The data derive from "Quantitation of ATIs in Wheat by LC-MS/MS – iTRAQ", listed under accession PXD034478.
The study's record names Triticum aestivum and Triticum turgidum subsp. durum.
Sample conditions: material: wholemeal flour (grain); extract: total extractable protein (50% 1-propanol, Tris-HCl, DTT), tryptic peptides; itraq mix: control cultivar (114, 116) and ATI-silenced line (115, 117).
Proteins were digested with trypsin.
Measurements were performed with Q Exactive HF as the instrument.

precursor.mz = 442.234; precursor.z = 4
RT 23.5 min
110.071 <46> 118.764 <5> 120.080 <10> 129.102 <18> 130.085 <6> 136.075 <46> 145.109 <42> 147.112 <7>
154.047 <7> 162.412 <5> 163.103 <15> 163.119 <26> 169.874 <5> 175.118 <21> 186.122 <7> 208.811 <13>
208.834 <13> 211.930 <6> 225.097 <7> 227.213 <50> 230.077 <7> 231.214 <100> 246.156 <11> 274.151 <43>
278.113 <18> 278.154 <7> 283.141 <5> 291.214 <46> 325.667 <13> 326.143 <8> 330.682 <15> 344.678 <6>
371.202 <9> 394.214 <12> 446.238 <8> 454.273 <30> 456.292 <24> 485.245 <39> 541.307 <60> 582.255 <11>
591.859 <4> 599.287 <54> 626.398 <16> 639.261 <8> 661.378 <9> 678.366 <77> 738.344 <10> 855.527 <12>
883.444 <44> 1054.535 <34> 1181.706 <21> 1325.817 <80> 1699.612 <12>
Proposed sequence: (itraq4)-EPNNLYNVHSYK(itraq4)
Confidence in the match: very high, 99%
Mods: an iTRAQ 4-plex tag on the N-terminus and an iTRAQ 4-plex tag on K12 | Molecular formula: C74[13C]6H120N20[15N]2O23 | Calculated monoisotopic mass: 1764.9039 Da | Neutral mass: 1764.907 Da | Order not shown by the fragments: N7-V8
Fragment assignments: 110.07: immonium H, 136.08: immonium Y, 145.11: intact tag, 225.10: HS internal, 246.16: a1, 274.15: b1, 278.11: YN internal, 291.21: y1, 326.14: PNN internal, 330.68: y4-H2O^2, 371.20: b2, 446.24: y6^2, 454.27: y2, 485.25: b3, 541.31: y3, 582.26: b4-NH3, 599.29: b4, 678.37: y4, 738.34: b11^2, 1054.54: y7